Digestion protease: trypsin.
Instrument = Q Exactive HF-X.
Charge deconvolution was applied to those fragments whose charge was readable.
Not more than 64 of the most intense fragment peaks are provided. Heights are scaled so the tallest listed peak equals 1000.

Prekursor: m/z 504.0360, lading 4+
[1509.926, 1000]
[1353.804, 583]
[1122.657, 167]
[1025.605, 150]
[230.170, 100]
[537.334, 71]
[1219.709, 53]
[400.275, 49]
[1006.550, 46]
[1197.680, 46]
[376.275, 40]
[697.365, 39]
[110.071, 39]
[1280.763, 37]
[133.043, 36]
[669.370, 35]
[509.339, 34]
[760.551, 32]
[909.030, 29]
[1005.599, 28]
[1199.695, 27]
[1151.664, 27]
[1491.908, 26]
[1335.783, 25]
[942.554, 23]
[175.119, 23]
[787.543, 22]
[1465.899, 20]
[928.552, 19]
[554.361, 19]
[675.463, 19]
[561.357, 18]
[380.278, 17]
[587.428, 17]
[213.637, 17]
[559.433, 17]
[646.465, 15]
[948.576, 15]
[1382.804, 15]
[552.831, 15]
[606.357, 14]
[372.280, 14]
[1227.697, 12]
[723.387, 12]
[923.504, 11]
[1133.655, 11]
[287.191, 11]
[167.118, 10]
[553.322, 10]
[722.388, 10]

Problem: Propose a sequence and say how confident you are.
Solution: (+229.16)-GLHC(+57.02)PPPPGGPGAGK(+229.16)R 99%

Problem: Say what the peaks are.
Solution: 110.071 [imm(H)] | 133.043 [imm(C(cam))] | 175.119 [y1] | 230.170 [tag ion] | 287.191 [b1] | 372.280 [a2] | 400.275 [b2] | 509.339 [a3] | 537.334 [b3] | 553.322 [y10-NH3 2+] | 669.370 [a4] | 697.365 [b4] | 928.552 [y8] | 1025.605 [y9] | 1122.657 [y10] | 1219.709 [y11]

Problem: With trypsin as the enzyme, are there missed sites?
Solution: 1 (after K15).

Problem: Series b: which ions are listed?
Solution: b1, b2, b3 and b4.